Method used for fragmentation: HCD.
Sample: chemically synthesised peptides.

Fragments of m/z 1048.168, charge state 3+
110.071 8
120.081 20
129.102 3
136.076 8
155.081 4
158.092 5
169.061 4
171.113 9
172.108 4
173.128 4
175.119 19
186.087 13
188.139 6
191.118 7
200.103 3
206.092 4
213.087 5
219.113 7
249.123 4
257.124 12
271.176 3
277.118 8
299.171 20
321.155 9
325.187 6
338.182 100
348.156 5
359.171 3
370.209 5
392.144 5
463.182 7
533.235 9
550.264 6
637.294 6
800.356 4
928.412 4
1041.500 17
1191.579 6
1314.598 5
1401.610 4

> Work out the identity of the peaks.
175.119: y1; 338.182: y2; 550.264: y4; 637.294: y5; 800.356: y6; 928.412: y7; 1041.500: y8; 1314.598: y11; 1191.579: y20++; 171.113: b2; 299.171: b3; 370.209: b4; 158.092: y1-NH3; 321.155: y2-NH3; 533.235: y4-NH3; 271.176: a3; 172.108: internal QA-CO; 186.087: internal GQ; 191.118: internal AF-CO; 200.103: internal QA; 213.087: internal PD; 219.113: internal AF; 249.123: internal FE-CO; 257.124: internal GQA; 277.118: internal FE; 348.156: internal AFE; 392.144: internal FED; 463.182: internal AFED; 110.071: H immonium; 120.081: F immonium; 136.076: Y immonium

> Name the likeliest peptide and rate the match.
LGQAFEDAFEVLRQHSTGDLQYSPDYR (prob. 99%)

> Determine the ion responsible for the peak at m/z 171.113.
m/z 171.113, ion b2, the first 2 residues (LG), charge 1+.

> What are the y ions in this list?
y1, y2, y4, y5, y6, y7, y8, y11 and y20.

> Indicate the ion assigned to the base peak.
m/z 338.182 = y2; the last 2 residues (YR), charge 1+.

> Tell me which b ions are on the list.
b2, b3 and b4.